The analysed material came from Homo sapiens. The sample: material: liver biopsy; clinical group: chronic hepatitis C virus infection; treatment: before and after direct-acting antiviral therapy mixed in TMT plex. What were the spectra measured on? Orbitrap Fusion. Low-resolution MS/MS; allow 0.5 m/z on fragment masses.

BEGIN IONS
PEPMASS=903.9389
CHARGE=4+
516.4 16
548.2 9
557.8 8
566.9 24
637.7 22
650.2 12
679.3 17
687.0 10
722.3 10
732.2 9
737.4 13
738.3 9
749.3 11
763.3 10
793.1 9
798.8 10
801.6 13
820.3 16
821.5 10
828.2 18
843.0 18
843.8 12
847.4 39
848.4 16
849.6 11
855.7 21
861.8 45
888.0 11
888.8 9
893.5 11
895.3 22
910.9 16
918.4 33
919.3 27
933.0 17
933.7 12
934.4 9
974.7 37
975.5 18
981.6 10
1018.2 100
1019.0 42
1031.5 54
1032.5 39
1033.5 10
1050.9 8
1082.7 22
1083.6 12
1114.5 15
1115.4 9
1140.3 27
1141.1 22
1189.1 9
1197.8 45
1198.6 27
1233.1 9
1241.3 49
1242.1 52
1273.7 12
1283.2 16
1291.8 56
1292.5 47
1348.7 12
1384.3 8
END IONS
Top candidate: [TMT6plex]-GFS[Phospho]FVAITSDDESQAM[Oxidation]QTVGVHSIVQQLHR [99%]
Calculated monoisotopic mass: 3611.7283 Da; Mass error: -0.5 ppm; From protein: Ribosomal protein S6 kinase alpha-3 (RPS6KA3, P51812); Protein positions: 384-413; Order taken from the database: G1-V5, G20-S23, I24-R30
Matched peaks:
y18++	1018.2
y23++	1291.8
b7	1031.5
y22++	1241.3
y21++	1197.8
y23+++	861.8
b5	847.4
b7 13C	1032.5
y17++	974.7
b6	918.4
y20++	1140.3
y19++	1082.7
b15++	933.0
b5 13C	848.4
y16++	910.9
b8-H2O or b29-H3PO4+++	1114.5
y14++	801.6
y13++	737.4
b4-H3PO4 or y17+++	650.2
y11	1273.7
y7	893.5
y12++	687.0
y6-NH3	763.3
y21+++	798.8